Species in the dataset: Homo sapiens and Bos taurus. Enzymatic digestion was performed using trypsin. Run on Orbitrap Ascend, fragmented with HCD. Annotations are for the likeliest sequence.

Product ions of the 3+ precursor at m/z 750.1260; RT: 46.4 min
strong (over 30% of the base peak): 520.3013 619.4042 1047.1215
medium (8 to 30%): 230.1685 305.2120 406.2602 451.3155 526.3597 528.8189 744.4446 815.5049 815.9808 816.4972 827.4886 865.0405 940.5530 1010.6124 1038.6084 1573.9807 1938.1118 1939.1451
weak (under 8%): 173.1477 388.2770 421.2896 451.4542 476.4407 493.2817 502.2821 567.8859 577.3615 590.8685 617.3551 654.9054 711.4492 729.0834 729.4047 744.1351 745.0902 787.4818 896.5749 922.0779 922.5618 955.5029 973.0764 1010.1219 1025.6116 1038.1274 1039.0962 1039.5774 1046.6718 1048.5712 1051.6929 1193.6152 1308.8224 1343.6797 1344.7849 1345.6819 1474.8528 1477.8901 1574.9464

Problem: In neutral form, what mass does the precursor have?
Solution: M = (m/z − 1.00728) × 3 = 2247.356 Da.

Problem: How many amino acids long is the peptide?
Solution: The peptide is 12 residues long.

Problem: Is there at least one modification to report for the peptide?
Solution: Yes, this peptide carries a TMTpro tag on the N-terminus, a TMTpro tag on K9 and a TMTpro tag on K12.

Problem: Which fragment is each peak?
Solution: 451.3155: y1, 619.4042: y3, 1051.6929: y4, 526.3597: y4++, 590.8685: y5++, 1308.8224: y6, 654.9054: y6++, 711.4492: y7++, 865.0405: y10++, 406.2602: b1, 520.3013: b2, 617.3551: b3, 827.4886: b5, 922.5618: b6-H2O, 744.1351: precursor-H2O+++, 744.4446: precursor-NH3+++, 305.2120: intact tag

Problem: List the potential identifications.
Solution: [TMTpro]-TNPPLIQEK[TMTpro]PAK[TMTpro]
Posterior probability: 0.99